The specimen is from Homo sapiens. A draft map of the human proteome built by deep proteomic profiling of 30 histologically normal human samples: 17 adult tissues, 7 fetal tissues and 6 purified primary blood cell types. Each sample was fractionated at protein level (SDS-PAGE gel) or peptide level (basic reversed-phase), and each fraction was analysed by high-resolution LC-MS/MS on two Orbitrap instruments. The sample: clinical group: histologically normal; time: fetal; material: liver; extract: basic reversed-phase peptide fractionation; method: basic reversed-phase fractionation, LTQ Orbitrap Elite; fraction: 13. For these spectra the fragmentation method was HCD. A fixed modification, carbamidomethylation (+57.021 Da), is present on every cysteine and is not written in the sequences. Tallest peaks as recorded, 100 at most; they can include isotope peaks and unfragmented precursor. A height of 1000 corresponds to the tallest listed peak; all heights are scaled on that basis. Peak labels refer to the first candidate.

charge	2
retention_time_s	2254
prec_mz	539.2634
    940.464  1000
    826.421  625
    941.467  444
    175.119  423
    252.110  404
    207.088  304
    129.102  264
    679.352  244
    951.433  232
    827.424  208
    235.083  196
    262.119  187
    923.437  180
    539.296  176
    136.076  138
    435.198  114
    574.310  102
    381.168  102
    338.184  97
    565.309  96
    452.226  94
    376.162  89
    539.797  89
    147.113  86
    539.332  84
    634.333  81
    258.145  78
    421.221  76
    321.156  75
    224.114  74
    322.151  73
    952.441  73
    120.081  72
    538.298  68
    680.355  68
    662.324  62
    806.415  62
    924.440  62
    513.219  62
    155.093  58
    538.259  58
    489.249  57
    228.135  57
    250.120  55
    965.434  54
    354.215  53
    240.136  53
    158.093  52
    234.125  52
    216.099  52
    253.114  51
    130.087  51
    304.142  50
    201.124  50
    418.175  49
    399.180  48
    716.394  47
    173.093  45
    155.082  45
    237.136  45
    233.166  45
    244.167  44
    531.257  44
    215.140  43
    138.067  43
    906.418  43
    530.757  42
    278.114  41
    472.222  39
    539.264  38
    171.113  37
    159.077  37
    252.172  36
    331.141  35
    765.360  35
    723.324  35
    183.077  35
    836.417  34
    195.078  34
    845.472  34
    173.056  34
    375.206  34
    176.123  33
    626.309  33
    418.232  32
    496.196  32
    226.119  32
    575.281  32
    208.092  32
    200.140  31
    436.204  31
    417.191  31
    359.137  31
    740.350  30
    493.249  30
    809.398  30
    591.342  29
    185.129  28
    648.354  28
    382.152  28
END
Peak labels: 175.12 y1 +R | 338.18 y2 +Y | 452.23 y3 +N | 565.31 y4 +I | 679.35 y5 +N | 826.42 y6 +F | 940.46 y7 +N | 252.11 b2 +HN | 399.18 b3 +F | 513.22 b4 +N | 626.31 b5 +I | 740.35 b6 +N | 158.09 y1-NH3 | 321.16 y2-NH3 | 435.20 y3-NH3 | 662.32 y5-NH3 | 809.40 y6-NH3 | 923.44 y7-NH3 | 235.08 b2-NH3 | 381.17 b3-H2O | 382.15 b3-NH3 | 496.20 b4-NH3 | 723.32 b6-NH3 | 224.11 a2 | 530.76 precursor-NH3++ | 539.26 precursor++ | 200.14 int NI-CO | 228.14 int NI | 234.13 int NF-CO | 250.12 int NY-CO | 262.12 int NF | 278.11 int NY | 375.21 int FNI | 376.16 int NFN | 489.25 int NFNI | 120.08 imm F | 136.08 imm Y | 176.12 y1 13C | 253.11 b2 13C | 436.20 y3-NH3 13C | 531.26 precursor-NH3++ 13C | 680.36 y5 13C | 827.42 y6 13C | 924.44 y7-NH3 13C | 941.47 y7 13C
Assignment: HNFNINYR
Conf.: very high
Other contenders: none in contention
Modified residues: none | Precursor mass error: -2.7 ppm | Explained intensity: 63% | Source protein: Bone marrow proteoglycan (PRG2, P13727) | Observed mass: 1076.512 Da